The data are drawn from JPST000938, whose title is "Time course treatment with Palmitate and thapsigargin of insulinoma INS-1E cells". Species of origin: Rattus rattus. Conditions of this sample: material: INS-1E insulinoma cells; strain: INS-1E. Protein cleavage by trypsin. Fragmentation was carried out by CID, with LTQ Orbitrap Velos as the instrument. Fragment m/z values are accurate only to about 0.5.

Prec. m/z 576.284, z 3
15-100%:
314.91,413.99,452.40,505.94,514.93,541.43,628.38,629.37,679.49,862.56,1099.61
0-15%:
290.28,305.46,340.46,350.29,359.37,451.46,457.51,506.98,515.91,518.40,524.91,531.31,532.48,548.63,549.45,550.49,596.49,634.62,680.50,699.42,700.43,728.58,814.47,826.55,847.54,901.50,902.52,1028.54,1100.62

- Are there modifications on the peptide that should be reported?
  Yes, specifically an iTRAQ 8-plex tag on the N-terminus and oxidation on M4.

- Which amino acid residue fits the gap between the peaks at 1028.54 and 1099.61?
  Spacing 71.07 -> alanine (A), residue mass 71.04.

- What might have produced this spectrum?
  [+304.2054]-FNLM[+15.9949]SDAPGDSPR
Certainty: confident

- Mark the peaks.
  314.91  y6²⁺
350.29  y7²⁺
359.37  y3
413.99  b4²⁺
451.46  y9²⁺
452.40  b1
505.94  b6-H2O²⁺
514.93  b6²⁺
524.91  y10²⁺
531.31  y5
541.43  b7-H2O²⁺
550.49  b7²⁺
628.38  y6
629.37  y6 13C
679.49  b3
680.50  b3 13C
699.42  y7
700.43  y7 13C
728.58  b11²⁺
814.47  y8
826.55  b4
901.50  y9
902.52  y9 13C
1028.54  b6
1099.61  b7
1100.62  b7 13C

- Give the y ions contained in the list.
  y3, y5, y6, y7, y8, y9 and y10.

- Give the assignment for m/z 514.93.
  Ion: b6²⁺. m/z: 514.93. Corresponds to the first 6 residues (FNLMSD), charge 2+.

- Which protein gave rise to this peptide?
  Protocadherin 1 (Pcdh1, A0A8I5XVV3, Rattus norvegicus), residues 932 to 944 (not unique: other genes encoding it, 1).

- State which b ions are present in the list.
  b1, b3, b4, b6, b7 and b11.